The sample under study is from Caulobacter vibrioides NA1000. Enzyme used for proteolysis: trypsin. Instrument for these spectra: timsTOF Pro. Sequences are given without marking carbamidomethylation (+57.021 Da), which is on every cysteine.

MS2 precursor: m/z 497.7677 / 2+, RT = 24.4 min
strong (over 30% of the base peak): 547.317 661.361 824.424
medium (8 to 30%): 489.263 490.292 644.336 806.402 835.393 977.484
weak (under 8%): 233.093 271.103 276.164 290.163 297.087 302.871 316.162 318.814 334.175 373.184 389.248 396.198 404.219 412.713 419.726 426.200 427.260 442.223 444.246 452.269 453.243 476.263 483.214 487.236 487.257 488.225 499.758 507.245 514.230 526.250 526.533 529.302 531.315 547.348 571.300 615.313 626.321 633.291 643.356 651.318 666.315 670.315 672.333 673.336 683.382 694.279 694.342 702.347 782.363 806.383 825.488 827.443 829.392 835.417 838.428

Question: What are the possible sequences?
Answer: GLYNGTLTR
Reliability: almost certain, 99%
Other contenders: none found

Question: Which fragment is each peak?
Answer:
m/z 276.164: y2
m/z 316.162: b3-18
m/z 334.175: b3
m/z 389.248: y3
m/z 412.713: y7^2
m/z 487.236: b5-18
m/z 489.263: p-17^2
m/z 490.292: y4
m/z 529.302: y5-18
m/z 547.317: y5
m/z 643.356: y6-18
m/z 644.336: y6-17
m/z 661.361: y6
m/z 702.347: b7-17
m/z 806.402: y7-18
m/z 824.424: y7